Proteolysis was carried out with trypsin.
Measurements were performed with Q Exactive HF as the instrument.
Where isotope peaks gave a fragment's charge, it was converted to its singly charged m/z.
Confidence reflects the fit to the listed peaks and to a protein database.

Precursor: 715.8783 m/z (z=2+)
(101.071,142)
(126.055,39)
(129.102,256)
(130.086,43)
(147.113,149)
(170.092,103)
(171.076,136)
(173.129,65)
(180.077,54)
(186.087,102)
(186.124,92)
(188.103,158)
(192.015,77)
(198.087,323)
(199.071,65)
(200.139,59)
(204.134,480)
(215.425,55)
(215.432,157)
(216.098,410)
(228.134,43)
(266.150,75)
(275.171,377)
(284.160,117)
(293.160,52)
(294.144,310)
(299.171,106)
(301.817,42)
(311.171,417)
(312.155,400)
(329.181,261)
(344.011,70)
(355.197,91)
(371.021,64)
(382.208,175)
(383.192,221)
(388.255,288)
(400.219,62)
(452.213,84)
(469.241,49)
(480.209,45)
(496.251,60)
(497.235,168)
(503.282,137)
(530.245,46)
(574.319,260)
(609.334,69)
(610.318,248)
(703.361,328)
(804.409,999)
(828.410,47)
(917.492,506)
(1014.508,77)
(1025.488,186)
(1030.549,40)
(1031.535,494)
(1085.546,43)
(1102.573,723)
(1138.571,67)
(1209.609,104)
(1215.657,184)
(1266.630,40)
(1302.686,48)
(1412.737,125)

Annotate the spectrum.
y1 at 147.113, y2 at 204.134, y3 at 275.171, y4 at 388.255, y5 at 503.282, y6 at 574.319, y7 at 703.361, y8 at 804.409, y9 at 917.492, y10 at 1031.535, y11 at 1102.573, y12 at 1215.657, y13 at 1302.686, b2 at 216.098, b3 at 329.181, b4 at 400.219, y1-H2O at 129.102, y1-NH3 at 130.086, y2-H2O at 186.124, y10-NH3 at 1014.508, y11-NH3 at 1085.546, b2-H2O at 198.087, b2-NH3 at 199.071, b3-H2O at 311.171, b3-NH3 at 312.155, b4-H2O at 382.208, b4-NH3 at 383.192, b5-H2O at 496.251, b5-NH3 at 497.235, b6-H2O at 609.334, b6-NH3 at 610.318, b10-H2O at 1025.488, b11-H2O at 1138.571, b12-H2O at 1209.609, b13-H2O at 1266.630, a1 at 101.071, a2 at 188.103, internal AN at 186.087, internal NL-CO at 200.139, internal NL at 228.134, internal IAN at 299.171

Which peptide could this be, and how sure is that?
#1 QSIANLTEADLAGK | almost certain

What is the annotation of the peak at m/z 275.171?
m/z: 275.171 | Ion: y3 | Description: the last 3 residues (AGK), charge 1+